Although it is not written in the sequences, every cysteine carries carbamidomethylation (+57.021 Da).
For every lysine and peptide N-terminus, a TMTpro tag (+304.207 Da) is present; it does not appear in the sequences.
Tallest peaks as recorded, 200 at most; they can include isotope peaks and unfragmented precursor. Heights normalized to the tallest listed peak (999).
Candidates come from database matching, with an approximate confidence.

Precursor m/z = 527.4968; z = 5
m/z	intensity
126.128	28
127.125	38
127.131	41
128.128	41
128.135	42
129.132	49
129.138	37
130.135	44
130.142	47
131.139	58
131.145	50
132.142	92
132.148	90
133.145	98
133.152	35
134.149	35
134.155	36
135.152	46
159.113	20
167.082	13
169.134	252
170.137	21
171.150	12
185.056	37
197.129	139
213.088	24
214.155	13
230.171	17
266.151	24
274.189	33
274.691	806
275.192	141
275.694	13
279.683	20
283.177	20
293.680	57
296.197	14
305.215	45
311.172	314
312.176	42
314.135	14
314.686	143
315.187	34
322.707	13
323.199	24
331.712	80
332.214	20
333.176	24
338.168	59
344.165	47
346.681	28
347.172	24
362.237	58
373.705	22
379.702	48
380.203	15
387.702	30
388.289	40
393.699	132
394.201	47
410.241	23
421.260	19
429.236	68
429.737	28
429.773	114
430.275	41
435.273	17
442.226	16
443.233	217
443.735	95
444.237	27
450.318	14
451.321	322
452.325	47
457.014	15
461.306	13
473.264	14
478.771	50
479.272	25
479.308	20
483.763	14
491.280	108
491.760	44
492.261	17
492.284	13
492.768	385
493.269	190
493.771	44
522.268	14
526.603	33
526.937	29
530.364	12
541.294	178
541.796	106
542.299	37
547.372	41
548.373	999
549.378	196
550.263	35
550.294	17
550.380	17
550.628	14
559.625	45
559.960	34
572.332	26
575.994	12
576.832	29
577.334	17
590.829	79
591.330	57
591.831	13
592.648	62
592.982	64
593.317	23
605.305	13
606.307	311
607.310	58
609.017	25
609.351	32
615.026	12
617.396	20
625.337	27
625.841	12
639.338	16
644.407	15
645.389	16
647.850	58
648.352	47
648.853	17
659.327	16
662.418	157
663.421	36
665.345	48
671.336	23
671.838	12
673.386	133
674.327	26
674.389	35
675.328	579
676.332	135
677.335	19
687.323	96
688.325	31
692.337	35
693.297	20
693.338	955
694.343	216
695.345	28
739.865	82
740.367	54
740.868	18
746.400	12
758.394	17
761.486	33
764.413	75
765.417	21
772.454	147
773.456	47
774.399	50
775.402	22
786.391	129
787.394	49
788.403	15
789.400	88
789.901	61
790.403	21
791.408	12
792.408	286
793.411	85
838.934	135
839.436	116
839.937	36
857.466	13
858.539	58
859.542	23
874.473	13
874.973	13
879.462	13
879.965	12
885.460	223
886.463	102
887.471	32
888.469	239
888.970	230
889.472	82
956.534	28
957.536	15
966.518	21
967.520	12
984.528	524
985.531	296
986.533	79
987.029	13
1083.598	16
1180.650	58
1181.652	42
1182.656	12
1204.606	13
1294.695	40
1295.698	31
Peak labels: 451.321 y1, 548.373 y2, 274.691 y2^2, 662.418 y3, 331.712 y3^2, 761.486 y4, 858.539 y5, 429.773 y5^2, 479.308 y6^2, 362.237 b1, 491.280 b2, 606.307 b3, 693.338 b4, 792.408 b5, 1204.606 b9, 671.336 b10^2, 739.865 b11^2, 789.400 b12^2, 838.934 b13^2, 559.625 b13^3, 888.469 b14^2, 592.648 b14^3, 530.364 y2-H2O, 644.407 y3-H2O, 645.389 y3-NH3, 323.199 y3-NH3^2, 421.260 y5-NH3^2, 675.328 b4-H2O, 774.399 b5-H2O, 879.462 b14-H2O^2, 665.345 a4, 764.413 a5, 169.134 internal VP-CO, 197.129 internal VP, 213.088 internal PD, 296.197 internal VVP, 311.172 internal PVN, 314.135 internal PDT, 410.241 internal VPVN, 435.273 internal HVVV, 473.264 internal VHHV, 550.263 internal PDTVH, 687.323 internal PDTVHH, 305.215 intact tag, 126.128 reporter, 127.125 reporter, 127.131 reporter, 128.128 reporter, 128.135 reporter, 129.132 reporter, 129.138 reporter, 130.135 reporter, 130.142 reporter, 131.139 reporter, 131.145 reporter, 132.142 reporter, 132.148 reporter, 133.145 reporter, 133.152 reporter, 134.149 reporter, 134.155 reporter, 135.152 reporter, 170.137 internal VP-CO 13C, 275.192 y2^2 13C, 275.694 y2^2 13C2, 312.176 internal PVN 13C, 332.214 y3^2 13C, 430.275 y5^2 13C, 452.325 y1 13C, 492.284 b2 13C, 549.378 y2 13C, 550.380 y2 13C2, 559.960 b13^3 13C, 592.982 b14^3 13C, 593.317 b14^3 13C2, 607.310 b3 13C, 663.421 y3 13C, 671.838 b10^2 13C, 676.332 b4-H2O 13C, 677.335 b4-H2O 13C2, 688.325 internal PDTVHH 13C, 694.343 b4 13C, 695.345 b4 13C2, 740.367 b11^2 13C, 740.868 b11^2 13C2, 765.417 a5 13C, 775.402 b5-H2O 13C, 789.901 b12^2 13C, 790.403 b12^2 13C2, 793.411 b5 13C, 839.436 b13^2 13C, 839.937 b13^2 13C2, 859.542 y5 13C, 879.965 b14-H2O^2 13C, 888.970 b14^2 13C, 889.472 b14^2 13C2
Best hit: GEDSVPDTVHHVVVPVNPK (prob. 99%)
Mods: only the fixed ones
Explained intensity: 64%
Cleavages seen: 15 of 18
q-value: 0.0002
Source protein: ATP-dependent RNA helicase DDX1 (Ddx1, Q91VR5)
Neutral mass: 2632.448 Da
Order not fixed by the main ion series: P6-V9

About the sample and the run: Sample from Mus musculus. Recorded for this sample: extract: streptavidin-enriched biotinylated proteins; fraction: fraction 5. The proteins were cleaved with trypsin. These are HCD spectra.